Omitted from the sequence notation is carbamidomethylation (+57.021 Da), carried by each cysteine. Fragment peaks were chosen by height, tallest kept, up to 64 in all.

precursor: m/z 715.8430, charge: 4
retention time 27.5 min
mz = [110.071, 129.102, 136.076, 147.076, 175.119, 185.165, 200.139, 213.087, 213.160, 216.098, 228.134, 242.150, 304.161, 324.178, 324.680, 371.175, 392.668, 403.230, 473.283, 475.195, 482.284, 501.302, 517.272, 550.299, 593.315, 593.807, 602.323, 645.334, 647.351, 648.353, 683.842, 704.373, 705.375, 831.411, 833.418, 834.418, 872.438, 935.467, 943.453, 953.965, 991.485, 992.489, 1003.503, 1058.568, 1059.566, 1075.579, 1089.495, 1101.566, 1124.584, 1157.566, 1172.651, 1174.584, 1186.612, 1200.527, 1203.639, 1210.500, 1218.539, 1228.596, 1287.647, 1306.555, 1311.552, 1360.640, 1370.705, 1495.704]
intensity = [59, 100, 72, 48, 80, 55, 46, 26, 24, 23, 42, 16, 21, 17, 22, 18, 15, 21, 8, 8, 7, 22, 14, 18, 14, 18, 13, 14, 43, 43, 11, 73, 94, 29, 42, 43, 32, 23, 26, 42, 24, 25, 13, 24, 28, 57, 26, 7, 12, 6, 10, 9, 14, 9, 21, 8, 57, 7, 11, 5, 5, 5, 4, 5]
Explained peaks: 1101.566 is y9 | 1360.640 is y12 +SGD | 872.438 is y16^2 | 953.965 is y17^2 +Y | 1003.503 is y18^2 +V | 228.134 is b2 +VQ | 475.195 is b4 +SC | 129.102 is y1-18 | 833.418 is y7-18 | 200.139 is a2 | 110.071 is imm. H | 136.076 is imm. Y | 834.418 is y7-18 iso1
Hits:
* VQSCPDPAVYGVVQSGDHIGRTCMVK, 0.90
Mods: only the fixed ones | Chemical formula: C120H194N36O39S3 | Calculated mass: 2859.3466 Da | Precursor error: -1.3 ppm | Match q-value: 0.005 | From protein: (E3-independent) E2 ubiquitin-conjugating enzyme (UBE2O, Q9C0C9) | Position in protein: 595-620 | Order taken from the database: V1-Q2, S3-C4, P5-A8, G11-Q14, S15-D17, H18-K26

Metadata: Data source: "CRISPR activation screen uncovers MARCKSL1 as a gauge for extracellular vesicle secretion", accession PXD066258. Derived from Homo sapiens. The study asks how cells balance plasma membrane budding and late endosome fusion in extracellular vesicle release, following up a CRISPRa screen that identified MARCKSL1 as a regulator of CD63 surface display. These runs are gel bands from TurboID proximity biotinylation pull-downs used to find MARCKSL1 interaction partners in human cells. Proteolytic enzyme: trypsin. Fragmented by HCD.